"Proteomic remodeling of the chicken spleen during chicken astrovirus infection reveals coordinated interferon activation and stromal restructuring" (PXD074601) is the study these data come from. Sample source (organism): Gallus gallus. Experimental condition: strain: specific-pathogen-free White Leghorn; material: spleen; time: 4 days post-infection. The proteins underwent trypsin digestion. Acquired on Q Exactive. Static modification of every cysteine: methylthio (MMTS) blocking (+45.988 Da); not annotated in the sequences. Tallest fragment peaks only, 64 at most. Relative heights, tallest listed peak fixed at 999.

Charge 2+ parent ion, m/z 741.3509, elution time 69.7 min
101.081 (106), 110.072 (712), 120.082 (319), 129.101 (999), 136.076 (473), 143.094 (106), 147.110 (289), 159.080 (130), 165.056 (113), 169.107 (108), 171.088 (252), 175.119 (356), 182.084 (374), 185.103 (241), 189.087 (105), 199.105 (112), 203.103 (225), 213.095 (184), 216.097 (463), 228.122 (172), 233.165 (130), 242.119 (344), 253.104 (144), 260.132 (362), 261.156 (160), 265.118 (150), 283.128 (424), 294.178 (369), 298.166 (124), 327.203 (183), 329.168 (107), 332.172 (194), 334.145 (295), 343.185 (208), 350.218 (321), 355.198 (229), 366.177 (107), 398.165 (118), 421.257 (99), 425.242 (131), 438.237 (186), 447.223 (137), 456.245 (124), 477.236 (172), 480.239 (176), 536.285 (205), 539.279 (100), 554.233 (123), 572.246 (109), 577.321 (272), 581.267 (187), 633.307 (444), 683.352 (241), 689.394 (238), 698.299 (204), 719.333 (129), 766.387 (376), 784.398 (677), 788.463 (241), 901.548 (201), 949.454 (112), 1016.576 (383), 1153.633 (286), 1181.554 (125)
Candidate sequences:
1. LVHADFTPSSGSTY (prob. 0.99)
Backbone bonds with an ion: 7 of 13
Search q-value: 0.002
Cleavage: one end was not made by the enzyme
Peak assignments:
- y1 +Y, 182.08
- y2 +T, 283.13
- y7, 698.30
- b3 +LVH, 350.22
- b4 +A, 421.26
- b5 +D, 536.29
- b6 +F, 683.35
- b7 +T, 784.40
- y2-18, 265.12
- b7-18, 766.39
- b12-18, 1181.55
- imm H, 110.07
- imm F, 120.08
- imm Y, 136.08